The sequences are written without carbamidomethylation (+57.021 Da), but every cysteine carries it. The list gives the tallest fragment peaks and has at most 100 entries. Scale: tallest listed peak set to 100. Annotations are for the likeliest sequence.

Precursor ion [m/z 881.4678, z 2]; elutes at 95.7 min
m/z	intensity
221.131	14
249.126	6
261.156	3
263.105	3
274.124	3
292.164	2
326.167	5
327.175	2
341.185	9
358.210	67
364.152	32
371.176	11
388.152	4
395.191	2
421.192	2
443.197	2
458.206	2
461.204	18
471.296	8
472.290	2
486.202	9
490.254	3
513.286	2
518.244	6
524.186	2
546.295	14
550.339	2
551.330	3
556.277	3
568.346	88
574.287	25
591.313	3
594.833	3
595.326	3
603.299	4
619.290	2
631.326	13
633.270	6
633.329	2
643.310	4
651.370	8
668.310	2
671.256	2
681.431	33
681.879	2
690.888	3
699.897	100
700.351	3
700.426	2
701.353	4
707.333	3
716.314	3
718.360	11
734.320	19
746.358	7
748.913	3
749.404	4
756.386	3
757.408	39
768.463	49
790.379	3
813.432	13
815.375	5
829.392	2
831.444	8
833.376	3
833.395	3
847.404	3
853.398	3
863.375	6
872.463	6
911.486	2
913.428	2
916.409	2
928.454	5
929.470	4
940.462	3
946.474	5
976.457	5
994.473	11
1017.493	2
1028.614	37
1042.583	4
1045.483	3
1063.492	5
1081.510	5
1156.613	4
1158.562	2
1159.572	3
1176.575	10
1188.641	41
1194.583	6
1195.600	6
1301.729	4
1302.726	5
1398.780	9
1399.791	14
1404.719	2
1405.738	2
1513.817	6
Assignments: y12^2 = 699.897; y5 = 568.346; y3 = 358.210; y7 = 768.463; y10 = 1188.641; y13^2 = 757.408; y9 = 1028.614; y6 = 681.431; b3 = 364.152; b5 = 574.287; b6 = 734.320; b4 = 461.204; a2 = 221.131; a5 = 546.295; y12 M+1 = 1399.791; PICFL internal = 631.326; PICFLS internal = 718.360; b8 = 994.473; PIC internal = 371.176; b10-H2O = 1176.575; y12 = 1398.780; y3-NH3 = 341.185; DPIC internal = 486.202; y4 = 471.296; y11^2 = 651.370; parent-H2O^2 = 872.463; PICF internal = 518.244; b7-H2O = 863.375; b10 = 1194.583; b2 = 249.126; y13 = 1513.817; b9-H2O = 1063.492; b9 = 1081.510; b8-H2O = 976.457; y11 M+1 = 1302.726; y11 = 1301.729; y12-H2O^2 = 690.888; y2 = 261.156; y10^2 = 594.833; IC internal = 274.124; b6-H2O = 716.314; FD internal = 263.105; b5-H2O = 556.277; b4-H2O = 443.197; ICF internal = 421.192; b12 = 1404.719
Match: TFDPICFLSLPLPNK (high)
PTMs: only the fixed ones
Molecular formula: C83H128N18O22S
Calculated mass: 1760.9171 Da
Share of listed intensity explained: 81%
Cleavages seen: 11 of 14
Precursor neutral mass: 1760.921 Da
Stretches of unproven order: T1-F2, F7-L8, N14-K15

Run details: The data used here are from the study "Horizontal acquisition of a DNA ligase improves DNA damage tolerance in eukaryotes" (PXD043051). The sample originates from Adineta vaga. The sample: material: whole animal soluble protein extract. The sample was digested using trypsin. What were the spectra measured on? timsTOF Pro.